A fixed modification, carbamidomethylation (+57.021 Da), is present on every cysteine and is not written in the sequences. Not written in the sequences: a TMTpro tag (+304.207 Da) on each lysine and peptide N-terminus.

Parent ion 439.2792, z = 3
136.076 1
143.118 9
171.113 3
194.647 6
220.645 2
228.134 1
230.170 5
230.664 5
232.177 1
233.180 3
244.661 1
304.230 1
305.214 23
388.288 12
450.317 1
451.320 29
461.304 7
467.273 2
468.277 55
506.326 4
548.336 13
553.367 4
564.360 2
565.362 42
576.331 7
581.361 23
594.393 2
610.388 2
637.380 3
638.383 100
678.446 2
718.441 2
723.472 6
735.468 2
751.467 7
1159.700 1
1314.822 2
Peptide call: YIGGVAK (confidence 90%)
Formula: C49[13C]14H104N10[15N]4O15; Monoisotopic mass: 1314.8157 Da; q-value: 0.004; Neutral mass: 1314.816 Da; Cleavage: one end was not made by the enzyme; Residues whose order the peaks leave open: G4-A6
Assignments: 136.076 = immonium Y, 143.118 = IG-CO internal, 171.113 = IG internal, 228.134 = IGG internal, 305.214 = intact tag, 451.320 = y1, 468.277 = b1, 553.367 = a2, 581.361 = b2, 610.388 = a3, 638.383 = b3, 678.446 = y4, 718.441 = y5-NH3, 735.468 = y5

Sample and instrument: The sample originates from Rattus norvegicus. Conditions of this sample: material: hippocampus; time: young adult (8 weeks old at start); tmt mix: ethanol gavage and water gavage rats; fraction: 19. enzyme=trypsin. Which instrument? Q Exactive HF.